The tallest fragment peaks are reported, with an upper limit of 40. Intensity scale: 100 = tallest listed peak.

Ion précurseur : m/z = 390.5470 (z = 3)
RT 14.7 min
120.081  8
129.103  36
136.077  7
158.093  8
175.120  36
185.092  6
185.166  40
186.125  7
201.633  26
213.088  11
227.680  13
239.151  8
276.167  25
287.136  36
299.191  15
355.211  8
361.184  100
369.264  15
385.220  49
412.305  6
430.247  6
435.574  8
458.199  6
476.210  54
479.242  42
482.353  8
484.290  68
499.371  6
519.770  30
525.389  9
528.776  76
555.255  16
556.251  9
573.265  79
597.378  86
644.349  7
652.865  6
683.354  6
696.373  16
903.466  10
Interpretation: LVRIDPDGER
Confidence in the match: 0.99
Modified residues: none | Calculated mass: 1168.6200 Da | Precursor error: -0.7 ppm | Explained intensity: 77% | Backbone bonds with an ion: 8 of 9 | Stretches of unproven order: G8-E9
Fragment ions: 361.184 y3, 597.378 b5, 573.265 y5, 528.776 y9^2, 484.290 int VRID, 476.210 y4, 385.220 int RID, 479.242 y8^2, 185.166 a2, 175.120 y1, 287.136 y5^2, 519.770 y9-18^2, 555.255 y5-18, 369.264 b3, 299.191 b5^2, 213.088 int DP, 158.093 y1-17, 482.353 b4, 185.092 int DP-28, 458.199 y4-18

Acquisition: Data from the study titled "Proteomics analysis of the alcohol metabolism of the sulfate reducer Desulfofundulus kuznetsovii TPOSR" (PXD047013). Sample origin: Desulfofundulus sp. TPOSR. Conditions of this sample: strain: TPOSR (DSM 110707); genome: GCF_011393055.1; material: cells; treatment: lactate (20 mM) as electron donor; time: mid-exponential phase. Proteins were digested with trypsin. Fragmentation by HCD; spectra measured on Orbitrap Exploris 480.